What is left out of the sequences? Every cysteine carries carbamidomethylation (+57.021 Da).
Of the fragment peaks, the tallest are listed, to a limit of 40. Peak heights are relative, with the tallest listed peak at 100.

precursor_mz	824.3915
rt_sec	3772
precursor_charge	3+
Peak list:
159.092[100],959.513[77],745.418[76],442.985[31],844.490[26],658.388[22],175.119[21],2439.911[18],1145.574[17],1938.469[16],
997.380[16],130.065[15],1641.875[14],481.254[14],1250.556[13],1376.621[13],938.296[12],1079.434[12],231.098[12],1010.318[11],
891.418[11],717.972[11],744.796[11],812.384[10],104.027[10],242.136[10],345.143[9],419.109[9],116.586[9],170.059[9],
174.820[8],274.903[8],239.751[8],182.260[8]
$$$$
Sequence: WVEDHADSGVTEWDVSEQLLR [90%]
PTMs: none | Formula: C108H159N29O38 | Calculated mass: 2470.1401 Da | Precursor error: +5.1 ppm | Cleavages seen: 5 of 20 | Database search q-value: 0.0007 | Neutral mass: 2470.153 Da
Ion assignments: 159.09 = immonium W; 175.12 = y1; 231.10 = internal TE; 345.14 = internal SEQ; 658.39 = y5; 745.42 = y6; 844.49 = y7; 959.51 = y8

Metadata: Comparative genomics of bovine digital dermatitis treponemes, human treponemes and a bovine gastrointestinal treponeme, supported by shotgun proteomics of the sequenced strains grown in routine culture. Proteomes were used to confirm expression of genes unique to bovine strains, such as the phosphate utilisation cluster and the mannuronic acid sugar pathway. Sample details: material: cell pellet. Protein digestion was performed with trypsin. Spectra from Q Exactive.